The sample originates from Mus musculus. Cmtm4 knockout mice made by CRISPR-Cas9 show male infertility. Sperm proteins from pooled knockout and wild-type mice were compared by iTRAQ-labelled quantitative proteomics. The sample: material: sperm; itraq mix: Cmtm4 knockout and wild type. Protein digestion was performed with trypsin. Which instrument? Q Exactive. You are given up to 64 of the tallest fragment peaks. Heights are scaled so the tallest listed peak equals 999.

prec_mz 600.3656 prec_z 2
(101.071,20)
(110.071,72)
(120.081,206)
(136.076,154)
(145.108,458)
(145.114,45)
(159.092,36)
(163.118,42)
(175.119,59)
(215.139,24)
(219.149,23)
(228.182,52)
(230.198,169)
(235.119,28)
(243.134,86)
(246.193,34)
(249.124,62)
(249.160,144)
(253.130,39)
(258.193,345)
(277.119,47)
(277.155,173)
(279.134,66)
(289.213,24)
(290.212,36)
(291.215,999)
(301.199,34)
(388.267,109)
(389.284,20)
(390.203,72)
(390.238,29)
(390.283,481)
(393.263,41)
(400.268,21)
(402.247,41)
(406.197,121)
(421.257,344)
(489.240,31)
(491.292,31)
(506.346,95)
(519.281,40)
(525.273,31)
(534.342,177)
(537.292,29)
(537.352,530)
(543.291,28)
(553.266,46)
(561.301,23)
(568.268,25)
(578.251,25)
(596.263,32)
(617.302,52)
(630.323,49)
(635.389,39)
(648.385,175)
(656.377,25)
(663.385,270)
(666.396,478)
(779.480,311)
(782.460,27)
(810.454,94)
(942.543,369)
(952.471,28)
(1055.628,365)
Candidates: {"[iTRAQ4plex]-LYIEFVK[iTRAQ4plex]": 0.99}
PTMs: an iTRAQ 4-plex tag on the N-terminus and an iTRAQ 4-plex tag on K7; Theoretical neutral mass: 1198.7205 Da; Precursor error: -3.2 ppm; Explained intensity: 80%; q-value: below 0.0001; From protein: Malectin (Mlec, Q6ZQI3); Location: 190-196; Protein's organism: Mus musculus; Measured neutral mass: 1198.717 Da; Residues the ladder does not order: none
Assigned peaks:
(101.071,20) ?
(110.071,72) ?
(120.081,206) imm. F
(136.076,154) imm. Y
(145.108,458) tag ion
(145.114,45) ?
(159.092,36) ?
(163.118,42) ?
(175.119,59) ?
(215.139,24) int. IE-CO
(219.149,23) ?
(228.182,52) ?
(230.198,169) a1
(235.119,28) ?
(243.134,86) int. IE
(246.193,34) ?
(249.124,62) int. EF-CO
(249.160,144) int. YI-CO
(253.130,39) ?
(258.193,345) b1
(277.119,47) int. EF
(277.155,173) int. YI
(279.134,66) ?
(289.213,24) ?
(290.212,36) ?
(291.215,999) y1
(301.199,34) ?
(388.267,109) ?
(389.284,20) ?
(390.203,72) int. IEF
(390.238,29) ?
(390.283,481) y2
(393.263,41) a2
(400.268,21) ?
(402.247,41) ?
(406.197,121) int. YIE
(421.257,344) b2
(489.240,31) ?
(491.292,31) ?
(506.346,95) a3
(519.281,40) ?
(525.273,31) ?
(534.342,177) b3
(537.292,29) ?
(537.352,530) y3
(543.291,28) ?
(553.266,46) int. YIEF
(561.301,23) ?
(568.268,25) ?
(578.251,25) ?
(596.263,32) ?
(617.302,52) ?
(630.323,49) ?
(635.389,39) a4
(648.385,175) y4-H2O
(656.377,25) ?
(663.385,270) b4
(666.396,478) y4
(779.480,311) y5
(782.460,27) a5
(810.454,94) b5
(942.543,369) y6
(952.471,28) ?
(1055.628,365) ?